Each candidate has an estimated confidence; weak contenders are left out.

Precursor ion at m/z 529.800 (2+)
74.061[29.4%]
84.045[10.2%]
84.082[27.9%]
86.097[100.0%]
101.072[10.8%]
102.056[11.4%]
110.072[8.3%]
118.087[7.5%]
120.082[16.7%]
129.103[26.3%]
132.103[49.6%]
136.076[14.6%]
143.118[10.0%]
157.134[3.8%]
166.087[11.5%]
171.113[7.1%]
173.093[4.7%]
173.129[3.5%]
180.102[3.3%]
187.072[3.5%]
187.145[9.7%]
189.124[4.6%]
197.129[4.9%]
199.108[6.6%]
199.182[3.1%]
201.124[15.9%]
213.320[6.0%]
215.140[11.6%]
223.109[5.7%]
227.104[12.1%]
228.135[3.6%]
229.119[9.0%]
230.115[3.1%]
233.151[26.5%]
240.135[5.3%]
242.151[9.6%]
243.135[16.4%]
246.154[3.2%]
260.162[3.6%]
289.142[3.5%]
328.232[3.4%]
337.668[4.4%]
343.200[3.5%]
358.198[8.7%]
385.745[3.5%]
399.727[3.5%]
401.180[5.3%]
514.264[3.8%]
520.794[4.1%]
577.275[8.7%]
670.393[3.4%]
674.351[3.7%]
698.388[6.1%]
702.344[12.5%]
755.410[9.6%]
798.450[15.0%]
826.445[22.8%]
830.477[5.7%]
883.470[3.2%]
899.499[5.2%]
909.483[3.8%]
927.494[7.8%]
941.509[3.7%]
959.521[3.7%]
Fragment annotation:
| m/z | ion |
|---|---|
| 132.103 | y1 |
| 233.151 | y2 |
| 830.477 | y8 |
| 959.521 | y9 |
| 229.119 | b2 |
| 514.264 | b4 |
| 698.388 | b6 |
| 755.410 | b7 |
| 826.445 | b8 |
| 927.494 | b9 |
| 215.140 | y2-18 |
| 343.200 | y4-18 |
| 941.509 | y9-18 |
| 909.483 | b9-18 |
| 201.124 | a2 |
| 670.393 | a6 |
| 798.450 | a8 |
| 899.499 | a9 |
| 520.794 | p-18^2 |
| 173.093 | int. AT |
| 230.115 | int. GAT |
| 242.151 | int. LAG |
| 74.061 | imm(T) |
| 84.045 | imm(E-18) |
| 86.097 | imm(L/I) |
| 102.056 | imm(E) |
Possible identities: {"VEERLAGATL": "99%"}
Molecular formula: C45H79N13O16
Theoretical neutral mass: 1057.5768 Da
Share of listed intensity explained: 56%
Cleavages seen: 7 of 9
Protein: ADP-ribosylation factor-like protein 2 (ARL2, P36404)
Protein positions: 111-120
Precursor neutral mass: 1057.585 Da
Order not shown by the fragments: E3-R4, L5-A6

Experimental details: Sample: Homo sapiens. Protease digestion: not performed. Fragmentation: HCD; instrument: Q Exactive HF.